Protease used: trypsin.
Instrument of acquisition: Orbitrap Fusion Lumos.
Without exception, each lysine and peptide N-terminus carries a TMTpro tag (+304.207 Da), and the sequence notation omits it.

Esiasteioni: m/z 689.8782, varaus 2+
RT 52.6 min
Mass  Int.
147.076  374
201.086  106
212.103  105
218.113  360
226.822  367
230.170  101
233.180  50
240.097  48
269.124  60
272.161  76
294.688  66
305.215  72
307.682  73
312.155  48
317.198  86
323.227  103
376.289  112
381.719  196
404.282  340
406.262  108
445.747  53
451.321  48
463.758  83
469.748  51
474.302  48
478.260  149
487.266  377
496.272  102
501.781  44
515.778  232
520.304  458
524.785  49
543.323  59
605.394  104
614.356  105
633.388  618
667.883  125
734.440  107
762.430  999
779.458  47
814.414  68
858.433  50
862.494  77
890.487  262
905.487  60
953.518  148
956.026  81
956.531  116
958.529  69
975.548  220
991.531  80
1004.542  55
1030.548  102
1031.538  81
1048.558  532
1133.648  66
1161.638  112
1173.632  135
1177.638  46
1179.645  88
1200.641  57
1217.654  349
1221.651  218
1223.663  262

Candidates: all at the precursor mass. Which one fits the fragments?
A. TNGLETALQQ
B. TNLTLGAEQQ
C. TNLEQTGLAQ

C

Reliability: confident, 99%
Labelled peaks:
ion	m/z
y1	147.08
y2-17	201.09
y2	218.11
TGL internal	272.16
cleaved tag	305.22
b1	406.26
b2	520.30
a3	605.39
b3	633.39
a4	734.44
b4	762.43
a5	862.49
b5	890.49
b6	991.53
b7-18	1030.55
b7-17	1031.54
b7	1048.56
a8	1133.65
b8	1161.64